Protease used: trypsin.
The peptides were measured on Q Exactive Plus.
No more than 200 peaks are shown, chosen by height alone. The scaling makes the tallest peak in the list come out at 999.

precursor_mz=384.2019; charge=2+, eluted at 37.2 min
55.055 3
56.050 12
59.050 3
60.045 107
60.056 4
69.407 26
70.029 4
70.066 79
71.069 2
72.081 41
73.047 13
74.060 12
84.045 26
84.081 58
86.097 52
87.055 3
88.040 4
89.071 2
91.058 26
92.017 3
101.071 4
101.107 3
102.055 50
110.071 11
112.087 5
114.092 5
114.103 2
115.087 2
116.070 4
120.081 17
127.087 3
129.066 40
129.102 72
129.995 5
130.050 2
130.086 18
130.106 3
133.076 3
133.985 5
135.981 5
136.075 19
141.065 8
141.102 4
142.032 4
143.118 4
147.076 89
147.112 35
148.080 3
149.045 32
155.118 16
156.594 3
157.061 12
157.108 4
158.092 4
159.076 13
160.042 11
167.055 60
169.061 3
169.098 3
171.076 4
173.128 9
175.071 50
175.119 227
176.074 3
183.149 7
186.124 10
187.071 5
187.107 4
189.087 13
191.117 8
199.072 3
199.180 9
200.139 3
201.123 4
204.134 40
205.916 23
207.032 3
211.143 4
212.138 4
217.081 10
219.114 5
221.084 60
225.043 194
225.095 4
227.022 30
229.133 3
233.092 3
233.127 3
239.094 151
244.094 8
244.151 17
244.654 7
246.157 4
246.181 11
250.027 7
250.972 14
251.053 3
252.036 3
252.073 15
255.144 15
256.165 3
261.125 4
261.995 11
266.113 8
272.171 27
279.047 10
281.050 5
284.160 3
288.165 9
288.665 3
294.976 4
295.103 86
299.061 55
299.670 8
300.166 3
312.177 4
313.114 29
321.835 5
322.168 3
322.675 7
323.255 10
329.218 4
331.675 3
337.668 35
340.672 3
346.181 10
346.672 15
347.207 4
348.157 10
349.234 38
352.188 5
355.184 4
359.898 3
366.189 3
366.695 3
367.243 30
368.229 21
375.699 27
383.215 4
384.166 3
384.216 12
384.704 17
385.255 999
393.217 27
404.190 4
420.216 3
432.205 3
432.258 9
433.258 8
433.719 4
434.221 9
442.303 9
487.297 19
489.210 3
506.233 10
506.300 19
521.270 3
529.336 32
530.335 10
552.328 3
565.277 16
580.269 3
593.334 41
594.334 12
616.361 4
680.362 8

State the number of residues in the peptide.
It contains 7 residues.

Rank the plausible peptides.
SSSLM[+15.9949]VK, probability 0.99

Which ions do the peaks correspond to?
147.112 → y1
246.181 → y2
393.217 → y3
506.300 → y4
593.334 → y5
680.362 → y6
175.071 → b2
129.102 → y1-H2O
130.086 → y1-NH3
329.218 → y3-CH4SO
442.303 → y4-CH4SO
529.336 → y5-CH4SO
288.165 → y5-H2O++
157.061 → b2-H2O
244.094 → b3-H2O
60.045 → a1
147.076 → a2
348.157 → int(SLM[+15.9949])
72.081 → immonium V
84.081 → immonium K-NH3
86.097 → immonium L/I
101.107 → immonium K
148.080 → a2 M+1
176.074 → b2 M+1
288.665 → y5-H2O++ M+1
530.335 → y5-CH4SO M+1
594.334 → y5 M+1

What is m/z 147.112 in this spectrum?
What appears at m/z 147.112 is y1, namely the last residue (K), charge 1+.

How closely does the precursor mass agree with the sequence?
Since the calculated m/z is 384.2020, the error works out to -0.3 ppm.

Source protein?
Basal cell adhesion molecule (Bcam, Q9R069, Mus musculus), residues 498 to 504.

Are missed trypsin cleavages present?
No missed cleavages.